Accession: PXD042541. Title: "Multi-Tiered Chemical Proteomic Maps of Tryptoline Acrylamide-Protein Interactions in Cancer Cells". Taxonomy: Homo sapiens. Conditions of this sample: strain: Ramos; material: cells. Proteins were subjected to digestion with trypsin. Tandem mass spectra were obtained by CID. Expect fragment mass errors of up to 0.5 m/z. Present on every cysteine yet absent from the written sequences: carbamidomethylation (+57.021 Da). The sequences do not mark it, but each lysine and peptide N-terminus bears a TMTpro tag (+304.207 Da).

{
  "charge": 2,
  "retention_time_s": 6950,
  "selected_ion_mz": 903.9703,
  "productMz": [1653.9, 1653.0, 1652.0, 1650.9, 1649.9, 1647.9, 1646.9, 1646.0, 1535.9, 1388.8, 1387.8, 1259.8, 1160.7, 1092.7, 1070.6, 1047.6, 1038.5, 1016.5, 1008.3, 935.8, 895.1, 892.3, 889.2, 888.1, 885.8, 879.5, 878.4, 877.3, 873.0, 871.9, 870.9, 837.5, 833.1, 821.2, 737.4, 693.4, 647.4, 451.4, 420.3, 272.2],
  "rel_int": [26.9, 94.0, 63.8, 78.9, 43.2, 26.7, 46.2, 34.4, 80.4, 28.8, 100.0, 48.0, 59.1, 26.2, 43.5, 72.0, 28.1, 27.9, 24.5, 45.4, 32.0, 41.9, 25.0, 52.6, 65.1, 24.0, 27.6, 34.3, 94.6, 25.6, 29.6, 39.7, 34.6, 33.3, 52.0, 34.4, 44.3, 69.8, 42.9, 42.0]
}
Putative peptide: DSTEYFIVFEPR
ID confidence: high
Error: +5.5 ppm | Matched intensity: 33% | Cleavages seen: 6 of 11 | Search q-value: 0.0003 | From protein: Structural maintenance of chromosomes flexible hinge domain-containing protein 1 (SMCHD1, A6NHR9) | Residues: 1585-1596 | Organism: Homo sapiens | Observed mass: 1805.926 Da
Interpreted peaks: 272.2 (y2); 420.3 (b1); 647.4 (y5); 737.4 (b4); 895.1 (p-H2O++); 1047.6 (b6); 1070.6 (y8); 1160.7 (b7); 1259.8 (b8); 1387.8 (y11); 1535.9 (b10)